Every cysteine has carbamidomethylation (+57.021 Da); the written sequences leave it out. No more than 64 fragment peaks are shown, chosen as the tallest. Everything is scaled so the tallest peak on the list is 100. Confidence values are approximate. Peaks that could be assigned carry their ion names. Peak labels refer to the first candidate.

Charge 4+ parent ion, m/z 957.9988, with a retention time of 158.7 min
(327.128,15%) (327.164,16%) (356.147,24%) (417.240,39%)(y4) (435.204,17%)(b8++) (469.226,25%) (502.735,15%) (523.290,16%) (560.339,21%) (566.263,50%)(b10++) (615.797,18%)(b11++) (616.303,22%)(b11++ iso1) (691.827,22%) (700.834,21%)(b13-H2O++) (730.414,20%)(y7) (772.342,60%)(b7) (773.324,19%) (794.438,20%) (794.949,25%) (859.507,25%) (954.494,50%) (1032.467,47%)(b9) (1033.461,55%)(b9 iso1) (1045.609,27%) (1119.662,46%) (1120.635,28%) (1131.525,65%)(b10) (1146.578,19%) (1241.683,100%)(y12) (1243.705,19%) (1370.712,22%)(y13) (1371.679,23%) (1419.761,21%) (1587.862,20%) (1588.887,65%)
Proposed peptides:
1. RPASNMDPYVVTSLLAETTLLWEPTLEAEALAAQK [90%]
Mods: none | Error: +0.1 ppm | Explained intensity: 49% | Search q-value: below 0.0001 | Observed mass: 3827.966 Da

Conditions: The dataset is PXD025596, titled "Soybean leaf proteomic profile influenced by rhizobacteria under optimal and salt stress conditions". Sample: Glycine max. The sample: material: leaf; setting: growth chamber, vermiculite; time: 28 days after planting. Proteins were proteolysed with trypsin. The data come from Q Exactive HF.